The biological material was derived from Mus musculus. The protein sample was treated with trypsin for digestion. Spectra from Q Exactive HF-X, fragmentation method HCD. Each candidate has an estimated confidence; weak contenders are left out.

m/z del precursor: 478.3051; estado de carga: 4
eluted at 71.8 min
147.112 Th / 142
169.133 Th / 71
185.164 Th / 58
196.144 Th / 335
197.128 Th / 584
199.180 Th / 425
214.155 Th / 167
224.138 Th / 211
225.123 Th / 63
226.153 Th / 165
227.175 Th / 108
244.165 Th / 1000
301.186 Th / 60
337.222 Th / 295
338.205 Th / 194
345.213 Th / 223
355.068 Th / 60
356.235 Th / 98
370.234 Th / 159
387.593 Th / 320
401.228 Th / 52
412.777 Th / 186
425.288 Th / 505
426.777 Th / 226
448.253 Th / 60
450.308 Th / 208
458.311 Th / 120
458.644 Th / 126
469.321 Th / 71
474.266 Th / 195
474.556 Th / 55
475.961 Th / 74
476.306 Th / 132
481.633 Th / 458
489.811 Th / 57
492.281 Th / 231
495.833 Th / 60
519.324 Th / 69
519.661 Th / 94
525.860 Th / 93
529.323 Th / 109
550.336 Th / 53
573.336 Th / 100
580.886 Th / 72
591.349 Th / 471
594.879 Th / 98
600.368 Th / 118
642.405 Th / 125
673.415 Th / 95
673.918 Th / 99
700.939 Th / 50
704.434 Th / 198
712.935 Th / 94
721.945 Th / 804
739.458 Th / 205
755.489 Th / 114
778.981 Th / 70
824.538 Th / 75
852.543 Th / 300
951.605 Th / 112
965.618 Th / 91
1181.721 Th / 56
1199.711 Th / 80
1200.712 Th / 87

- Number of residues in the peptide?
  A total of 16 residues.

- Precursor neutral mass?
  Multiplying (m/z − 1.00728) by 4 gives a neutral mass of 1909.191 Da.

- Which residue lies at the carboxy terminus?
  Lysine, symbol K.

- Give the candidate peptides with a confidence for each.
  1. QILLPFRKPLIVFTPK - 0.99

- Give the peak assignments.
  - 244.165: y_2
- 721.945: y_12++
- 591.349: y_5
- 481.633: y_12+++
- 199.180: int IL-CO
- 337.222: b_3-H2O
- 492.281: y_4
- 345.213: y_3
- 224.138: b_2-H2O
- 450.308: b_4-H2O
- 739.458: int PFRKPL
- 704.434: y_6
- 474.266: y_4-H2O
- 338.205: b_3-NH3
- 214.155: a_2
- 226.153: y_2-H2O
- 147.112: y_1
- 529.323: int PFRK
- 227.175: int IL
- 573.336: y_5-H2O
- 673.918: y_11++ 13C
- 594.879: b_10-H2O++
- 673.415: y_11++
- 519.661: y_13+++ 13C
- 712.935: y_12-H2O++
- 519.324: y_13+++
- 225.123: b_2-NH3
- 489.811: b_8-H2O++
- 401.228: int PFR

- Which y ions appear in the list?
  y1, y2, y3, y4, y5, y6, y11, y12 and y13.